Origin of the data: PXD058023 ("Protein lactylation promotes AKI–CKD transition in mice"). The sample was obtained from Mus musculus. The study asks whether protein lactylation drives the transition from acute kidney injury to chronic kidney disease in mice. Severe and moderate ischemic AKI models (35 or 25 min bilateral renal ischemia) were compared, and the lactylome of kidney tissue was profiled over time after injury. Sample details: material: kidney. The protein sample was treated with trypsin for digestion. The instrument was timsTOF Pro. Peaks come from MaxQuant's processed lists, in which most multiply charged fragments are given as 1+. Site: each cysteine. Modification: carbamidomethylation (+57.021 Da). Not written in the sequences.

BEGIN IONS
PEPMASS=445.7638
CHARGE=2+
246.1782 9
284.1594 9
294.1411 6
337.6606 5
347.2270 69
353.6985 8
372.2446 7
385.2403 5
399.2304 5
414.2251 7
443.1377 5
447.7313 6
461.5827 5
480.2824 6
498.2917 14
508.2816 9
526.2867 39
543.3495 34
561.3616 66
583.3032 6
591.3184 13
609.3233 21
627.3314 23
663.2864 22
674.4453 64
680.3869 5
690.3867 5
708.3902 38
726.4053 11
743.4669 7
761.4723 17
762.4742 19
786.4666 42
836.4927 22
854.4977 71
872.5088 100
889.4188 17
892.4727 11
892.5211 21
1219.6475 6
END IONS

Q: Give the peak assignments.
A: {"y2 +VK": 246.1782, "y3 +T": 347.2270, "y4 +K[+86.0368]": 561.3616, "y5 +L": 674.4453, "y6 +S": 761.4723, "y4-H2O": 543.3495, "y6-H2O": 743.4669, "b4-H2O": 526.2867, "b5-H2O": 627.3314, "b6-H2O": 726.4053}

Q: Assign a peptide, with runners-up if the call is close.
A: ESLK[+86.0368]TVK
How sure: 90%

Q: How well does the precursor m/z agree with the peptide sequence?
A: theoretical_mz=445.7633; error=+1.1 ppm.

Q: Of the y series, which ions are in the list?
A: y2, y3, y4, y5 and y6.